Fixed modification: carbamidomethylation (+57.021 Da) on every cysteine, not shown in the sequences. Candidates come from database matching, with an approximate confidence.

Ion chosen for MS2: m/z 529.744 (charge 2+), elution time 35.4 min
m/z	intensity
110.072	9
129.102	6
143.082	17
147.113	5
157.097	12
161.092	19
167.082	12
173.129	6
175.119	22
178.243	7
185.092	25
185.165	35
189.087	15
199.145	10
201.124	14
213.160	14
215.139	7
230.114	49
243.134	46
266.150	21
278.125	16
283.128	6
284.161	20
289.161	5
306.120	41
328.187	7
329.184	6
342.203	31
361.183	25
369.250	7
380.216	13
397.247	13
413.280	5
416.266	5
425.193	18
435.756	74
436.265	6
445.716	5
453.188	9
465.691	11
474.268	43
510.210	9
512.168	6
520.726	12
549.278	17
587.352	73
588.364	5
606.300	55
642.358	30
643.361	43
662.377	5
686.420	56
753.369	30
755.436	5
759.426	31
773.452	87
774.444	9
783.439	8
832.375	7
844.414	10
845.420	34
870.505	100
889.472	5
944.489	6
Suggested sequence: (pyro)-QGHFGPYGGR
Probability: 99%
Not ruled out: n/a
Chemical formula: C48H63N15O13
Monoisotopic mass: 1057.4730 Da
Matched intensity: 17%
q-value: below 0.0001
Precursor neutral mass: 1057.473 Da
What each peak is:
immonium H: 110.072
y1: 175.119
a3: 278.125
y3: 289.161
b3: 306.120
a4: 425.193
y8^2: 445.716
b4: 453.188
b5: 510.210
y5: 549.278
y6: 606.300
y7: 753.369

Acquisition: Sampled organism(s): Moorella thermoacetica ATCC 39073. Recorded for this sample: strain: ATCC 39073. Protease used: trypsin. The fragmentation method was HCD, and the measurements were made on Orbitrap Fusion Lumos.